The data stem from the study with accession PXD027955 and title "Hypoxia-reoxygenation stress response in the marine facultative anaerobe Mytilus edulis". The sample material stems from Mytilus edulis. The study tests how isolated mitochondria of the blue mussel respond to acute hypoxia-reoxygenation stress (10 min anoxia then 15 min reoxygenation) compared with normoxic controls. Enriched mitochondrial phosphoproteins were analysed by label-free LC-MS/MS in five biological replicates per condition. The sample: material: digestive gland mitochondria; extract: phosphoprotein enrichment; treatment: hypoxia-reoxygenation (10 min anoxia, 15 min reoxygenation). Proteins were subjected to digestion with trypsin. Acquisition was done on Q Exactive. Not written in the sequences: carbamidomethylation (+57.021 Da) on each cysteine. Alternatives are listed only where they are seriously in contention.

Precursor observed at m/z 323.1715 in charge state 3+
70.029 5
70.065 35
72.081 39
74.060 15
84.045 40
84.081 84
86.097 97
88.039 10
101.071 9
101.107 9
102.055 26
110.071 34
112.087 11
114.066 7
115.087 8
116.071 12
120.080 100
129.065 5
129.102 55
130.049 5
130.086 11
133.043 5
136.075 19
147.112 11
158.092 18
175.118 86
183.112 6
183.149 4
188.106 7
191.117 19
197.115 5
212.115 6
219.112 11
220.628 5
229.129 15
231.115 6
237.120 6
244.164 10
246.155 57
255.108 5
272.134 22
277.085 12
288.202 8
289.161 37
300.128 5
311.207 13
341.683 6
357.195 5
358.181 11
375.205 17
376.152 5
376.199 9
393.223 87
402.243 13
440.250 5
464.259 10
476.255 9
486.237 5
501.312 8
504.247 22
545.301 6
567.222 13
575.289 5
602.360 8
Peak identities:
mz,ion
175.118,y1+
246.155,y2+
393.223,y3+
197.115,y3++
464.259,y4+
375.205,b3+
188.106,b3++
504.247,b4+
575.289,b5+
158.092,y1-NH3+
229.129,y2-NH3+
376.199,y3-NH3+
311.207,b3-CH4SO+
357.195,b3-H2O+
358.181,b3-NH3+
440.250,b4-CH4SO+
486.237,b4-H2O+
101.107,a1+
476.255,a4+
191.117,AF-CO internal
219.112,AF internal
277.085,M[Oxidation]E internal
376.152,VM[Oxidation]E internal
72.081,V immonium
84.045,E-H2O immonium
84.081,K-NH3 immonium
102.055,E immonium
112.087,R-NH3 immonium
120.080,F immonium
Possible identities:
* KVM[Oxidation]EAFAR (99%)
Modified residues: oxidation on M3 | Formula: C42H70N12O12S | Monoisotopic mass: 966.4957 Da | Precursor mass error: -3.1 ppm | Matched intensity: 59% | Cleavages seen: 5 of 7 | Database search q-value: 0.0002 | Observed mass: 966.493 Da